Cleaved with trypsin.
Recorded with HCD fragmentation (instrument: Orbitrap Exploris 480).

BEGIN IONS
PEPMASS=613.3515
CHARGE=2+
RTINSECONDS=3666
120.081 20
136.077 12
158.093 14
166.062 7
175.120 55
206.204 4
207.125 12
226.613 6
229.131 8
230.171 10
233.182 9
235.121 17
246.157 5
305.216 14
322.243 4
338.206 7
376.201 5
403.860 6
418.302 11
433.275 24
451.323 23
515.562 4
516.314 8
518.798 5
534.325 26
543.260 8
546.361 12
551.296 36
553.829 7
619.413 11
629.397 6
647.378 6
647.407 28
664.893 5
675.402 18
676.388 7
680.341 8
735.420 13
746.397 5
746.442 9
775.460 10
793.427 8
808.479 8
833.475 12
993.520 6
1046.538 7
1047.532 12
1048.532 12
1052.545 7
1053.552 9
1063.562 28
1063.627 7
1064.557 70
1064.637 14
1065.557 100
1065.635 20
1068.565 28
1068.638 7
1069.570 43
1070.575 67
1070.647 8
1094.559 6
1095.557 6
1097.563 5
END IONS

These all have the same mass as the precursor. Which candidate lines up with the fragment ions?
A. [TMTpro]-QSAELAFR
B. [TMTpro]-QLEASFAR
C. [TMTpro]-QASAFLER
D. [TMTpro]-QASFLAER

Result: B, [TMTpro]-QLEASFAR.

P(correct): 0.99
Ion assignments:
- F immonium, 120.081
- y1-NH3, 158.093
- y1, 175.120
- y2-NH3, 229.131
- y2, 246.157
- intact tag, 305.216
- y3-NH3, 376.201
- b1, 433.275
- b2, 546.361
- y5, 551.296
- a3, 647.407
- b3, 675.402
- y6, 680.341
- b4, 746.442
- y7, 793.427
- b5, 833.475